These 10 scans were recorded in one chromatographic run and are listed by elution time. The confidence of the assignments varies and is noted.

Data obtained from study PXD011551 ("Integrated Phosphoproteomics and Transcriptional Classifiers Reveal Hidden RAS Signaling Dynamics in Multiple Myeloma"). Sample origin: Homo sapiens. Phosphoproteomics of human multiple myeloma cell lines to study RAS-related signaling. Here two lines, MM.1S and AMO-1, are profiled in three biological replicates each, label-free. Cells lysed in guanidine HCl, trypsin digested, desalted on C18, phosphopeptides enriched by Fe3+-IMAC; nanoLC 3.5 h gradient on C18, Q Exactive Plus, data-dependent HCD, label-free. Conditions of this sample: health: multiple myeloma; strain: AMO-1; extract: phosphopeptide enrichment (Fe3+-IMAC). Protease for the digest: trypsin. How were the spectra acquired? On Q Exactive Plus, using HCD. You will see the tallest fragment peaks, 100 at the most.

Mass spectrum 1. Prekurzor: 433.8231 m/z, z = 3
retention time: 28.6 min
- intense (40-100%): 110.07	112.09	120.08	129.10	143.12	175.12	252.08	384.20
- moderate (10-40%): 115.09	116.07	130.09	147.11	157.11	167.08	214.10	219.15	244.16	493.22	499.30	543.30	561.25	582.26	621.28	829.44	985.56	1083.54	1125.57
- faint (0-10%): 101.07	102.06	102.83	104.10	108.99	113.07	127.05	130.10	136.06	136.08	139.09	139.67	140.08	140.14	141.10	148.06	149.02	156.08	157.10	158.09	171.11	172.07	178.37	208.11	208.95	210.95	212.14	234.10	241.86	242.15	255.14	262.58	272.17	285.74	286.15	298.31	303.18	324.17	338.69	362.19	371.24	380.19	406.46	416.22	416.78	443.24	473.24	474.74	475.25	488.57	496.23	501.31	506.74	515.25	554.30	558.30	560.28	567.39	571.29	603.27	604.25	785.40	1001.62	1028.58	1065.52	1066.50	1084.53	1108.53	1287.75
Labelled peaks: nothing assigned
Best hit: no confident match

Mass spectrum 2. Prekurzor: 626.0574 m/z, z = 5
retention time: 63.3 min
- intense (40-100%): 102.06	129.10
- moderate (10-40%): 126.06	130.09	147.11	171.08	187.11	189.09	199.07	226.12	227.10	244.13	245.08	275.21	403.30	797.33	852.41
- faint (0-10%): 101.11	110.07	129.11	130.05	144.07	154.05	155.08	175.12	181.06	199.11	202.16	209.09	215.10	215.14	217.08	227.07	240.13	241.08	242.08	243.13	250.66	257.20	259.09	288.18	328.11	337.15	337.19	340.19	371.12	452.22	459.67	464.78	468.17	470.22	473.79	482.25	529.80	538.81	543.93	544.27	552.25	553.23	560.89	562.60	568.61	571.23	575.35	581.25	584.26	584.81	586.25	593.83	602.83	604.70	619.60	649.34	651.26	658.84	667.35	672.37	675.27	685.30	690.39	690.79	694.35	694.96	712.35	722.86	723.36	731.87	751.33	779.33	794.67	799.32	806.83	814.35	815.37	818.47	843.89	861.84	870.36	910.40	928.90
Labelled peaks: nothing assigned
Best hit: no confident match

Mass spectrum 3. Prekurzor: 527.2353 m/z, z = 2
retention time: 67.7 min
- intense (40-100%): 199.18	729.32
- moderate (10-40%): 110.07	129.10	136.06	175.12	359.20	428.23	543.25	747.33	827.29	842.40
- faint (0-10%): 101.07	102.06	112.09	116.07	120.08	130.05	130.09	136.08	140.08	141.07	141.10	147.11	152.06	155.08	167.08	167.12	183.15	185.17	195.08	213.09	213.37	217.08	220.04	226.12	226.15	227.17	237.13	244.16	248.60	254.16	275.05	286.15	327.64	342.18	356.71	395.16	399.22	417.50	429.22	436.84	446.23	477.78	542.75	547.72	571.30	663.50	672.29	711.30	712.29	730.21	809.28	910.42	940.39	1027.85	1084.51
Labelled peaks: 175.12 -> y1, 359.20 -> y3, 827.29 -> y7, 227.17 -> b2, 342.18 -> y3-NH3, 428.23 -> y4-H3PO4, 543.25 -> y5-H3PO4, 672.29 -> y6-H3PO4, 729.32 -> y7-H3PO4, 809.28 -> y7-H2O, 842.40 -> y8-H3PO4, 199.18 -> a2, 102.06 -> E immonium, 112.09 -> R-NH3 immonium
Best hit: IIGEDS[Phospho]PSR 0.98
Modified residues: phosphorylation on S6

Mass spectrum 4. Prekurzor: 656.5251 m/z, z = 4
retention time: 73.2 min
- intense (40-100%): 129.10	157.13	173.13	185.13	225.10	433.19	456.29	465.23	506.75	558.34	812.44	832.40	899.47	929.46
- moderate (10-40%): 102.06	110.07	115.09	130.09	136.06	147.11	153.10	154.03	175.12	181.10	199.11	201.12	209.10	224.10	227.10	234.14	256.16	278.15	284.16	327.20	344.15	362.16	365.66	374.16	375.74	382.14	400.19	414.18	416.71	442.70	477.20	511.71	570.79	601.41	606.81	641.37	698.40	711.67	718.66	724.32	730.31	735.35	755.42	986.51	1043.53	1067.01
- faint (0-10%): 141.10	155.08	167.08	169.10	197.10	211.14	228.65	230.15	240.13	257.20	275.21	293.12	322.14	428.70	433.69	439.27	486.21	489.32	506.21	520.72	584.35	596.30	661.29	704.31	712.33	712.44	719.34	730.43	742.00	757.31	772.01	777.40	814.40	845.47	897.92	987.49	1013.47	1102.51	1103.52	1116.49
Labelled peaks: nothing assigned
Best hit: none found

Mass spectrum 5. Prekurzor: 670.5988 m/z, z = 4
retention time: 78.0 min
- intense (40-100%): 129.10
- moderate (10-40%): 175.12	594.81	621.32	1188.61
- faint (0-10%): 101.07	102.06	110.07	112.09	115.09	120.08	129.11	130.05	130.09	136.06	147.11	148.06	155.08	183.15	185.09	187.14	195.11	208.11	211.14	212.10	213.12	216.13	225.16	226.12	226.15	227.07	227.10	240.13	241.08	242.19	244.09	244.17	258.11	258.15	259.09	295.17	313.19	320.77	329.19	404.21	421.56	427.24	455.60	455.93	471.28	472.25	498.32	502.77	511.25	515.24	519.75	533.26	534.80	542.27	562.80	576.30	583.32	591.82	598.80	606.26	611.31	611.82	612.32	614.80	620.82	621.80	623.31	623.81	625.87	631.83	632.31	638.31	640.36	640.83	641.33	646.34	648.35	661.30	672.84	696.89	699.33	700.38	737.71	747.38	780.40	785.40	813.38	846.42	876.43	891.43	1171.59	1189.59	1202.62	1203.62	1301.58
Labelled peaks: nothing assigned
Best hit: unassigned

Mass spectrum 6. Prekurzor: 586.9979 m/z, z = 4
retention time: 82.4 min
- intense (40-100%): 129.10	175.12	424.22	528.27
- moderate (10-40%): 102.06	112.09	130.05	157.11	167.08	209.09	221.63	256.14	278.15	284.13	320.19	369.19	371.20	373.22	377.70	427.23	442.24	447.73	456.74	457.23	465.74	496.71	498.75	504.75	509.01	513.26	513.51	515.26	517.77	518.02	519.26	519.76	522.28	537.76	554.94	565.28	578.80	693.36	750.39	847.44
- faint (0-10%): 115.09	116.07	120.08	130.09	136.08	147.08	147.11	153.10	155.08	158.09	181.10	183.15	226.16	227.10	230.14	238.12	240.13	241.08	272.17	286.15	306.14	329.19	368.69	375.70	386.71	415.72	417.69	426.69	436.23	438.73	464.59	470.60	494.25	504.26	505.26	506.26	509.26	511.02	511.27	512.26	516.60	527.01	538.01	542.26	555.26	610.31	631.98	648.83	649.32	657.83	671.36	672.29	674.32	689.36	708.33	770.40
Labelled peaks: nothing assigned
Best hit: unidentified

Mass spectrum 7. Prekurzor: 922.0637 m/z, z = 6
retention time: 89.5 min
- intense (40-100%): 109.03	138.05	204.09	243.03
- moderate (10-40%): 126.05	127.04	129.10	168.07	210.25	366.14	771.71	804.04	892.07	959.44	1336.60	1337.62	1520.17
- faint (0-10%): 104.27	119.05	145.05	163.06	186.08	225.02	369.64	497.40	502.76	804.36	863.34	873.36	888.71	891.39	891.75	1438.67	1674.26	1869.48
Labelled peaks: nothing assigned
Best hit: unknown

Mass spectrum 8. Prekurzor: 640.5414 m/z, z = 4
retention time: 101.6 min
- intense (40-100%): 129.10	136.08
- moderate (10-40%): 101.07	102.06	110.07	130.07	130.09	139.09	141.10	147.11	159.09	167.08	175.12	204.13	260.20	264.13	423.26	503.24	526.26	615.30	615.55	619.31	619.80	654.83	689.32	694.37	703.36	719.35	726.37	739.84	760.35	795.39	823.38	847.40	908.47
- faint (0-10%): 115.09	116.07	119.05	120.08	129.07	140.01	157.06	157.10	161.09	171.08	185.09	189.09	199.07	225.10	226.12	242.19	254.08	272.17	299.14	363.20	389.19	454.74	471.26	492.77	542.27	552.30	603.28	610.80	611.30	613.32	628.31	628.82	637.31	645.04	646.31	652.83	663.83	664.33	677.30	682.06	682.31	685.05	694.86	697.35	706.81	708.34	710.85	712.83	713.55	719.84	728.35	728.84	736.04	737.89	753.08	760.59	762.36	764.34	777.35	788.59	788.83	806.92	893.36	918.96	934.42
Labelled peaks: 147.11 -> y1, 260.20 -> y2, 423.26 -> y3, 552.30 -> y4, 795.39 -> y6, 908.47 -> y7, 454.74 -> y7 2+, 129.10 -> y1-H2O, 130.09 -> y1-NH3, 242.19 -> y2-H2O, 389.19 -> y6-H2O 2+, 102.06 -> a1, 101.07 -> Q immonium, 110.07 -> H immonium, 136.08 -> Y immonium
Best hit: EY[Phospho]LRQIY[Phospho]HIM[Oxidation]QLNEEYLK 0.90
Modified residues: phosphorylation on Y2, phosphorylation on Y7 and oxidation on M10

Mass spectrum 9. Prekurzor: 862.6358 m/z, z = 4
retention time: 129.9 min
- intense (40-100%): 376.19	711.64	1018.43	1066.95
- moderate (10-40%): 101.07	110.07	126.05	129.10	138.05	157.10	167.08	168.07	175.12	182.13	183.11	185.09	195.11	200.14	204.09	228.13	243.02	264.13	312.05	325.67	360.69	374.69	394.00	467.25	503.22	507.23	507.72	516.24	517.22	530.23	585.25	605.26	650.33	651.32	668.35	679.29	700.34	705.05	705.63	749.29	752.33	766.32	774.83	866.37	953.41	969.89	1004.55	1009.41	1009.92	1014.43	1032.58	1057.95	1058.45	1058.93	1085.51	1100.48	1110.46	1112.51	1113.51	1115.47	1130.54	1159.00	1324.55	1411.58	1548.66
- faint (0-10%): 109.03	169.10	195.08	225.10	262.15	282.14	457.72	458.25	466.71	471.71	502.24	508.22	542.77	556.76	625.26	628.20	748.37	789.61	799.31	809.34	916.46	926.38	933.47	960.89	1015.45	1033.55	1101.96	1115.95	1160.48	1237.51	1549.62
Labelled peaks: nothing assigned
Best hit: no confident match

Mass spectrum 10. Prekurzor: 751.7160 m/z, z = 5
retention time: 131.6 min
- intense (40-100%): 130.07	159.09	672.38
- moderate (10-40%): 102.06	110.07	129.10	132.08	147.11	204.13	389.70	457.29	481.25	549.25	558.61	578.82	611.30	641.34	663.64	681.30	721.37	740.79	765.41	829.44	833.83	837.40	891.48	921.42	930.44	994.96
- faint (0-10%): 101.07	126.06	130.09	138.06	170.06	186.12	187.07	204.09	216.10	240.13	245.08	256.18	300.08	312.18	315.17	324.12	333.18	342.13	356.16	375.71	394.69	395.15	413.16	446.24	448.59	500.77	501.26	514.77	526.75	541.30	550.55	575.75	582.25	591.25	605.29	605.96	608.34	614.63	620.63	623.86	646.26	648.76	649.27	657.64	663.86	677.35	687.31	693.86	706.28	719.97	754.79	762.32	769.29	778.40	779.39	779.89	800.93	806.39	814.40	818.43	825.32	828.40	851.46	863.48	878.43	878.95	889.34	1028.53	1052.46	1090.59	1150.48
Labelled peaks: nothing assigned
Best hit: no confident match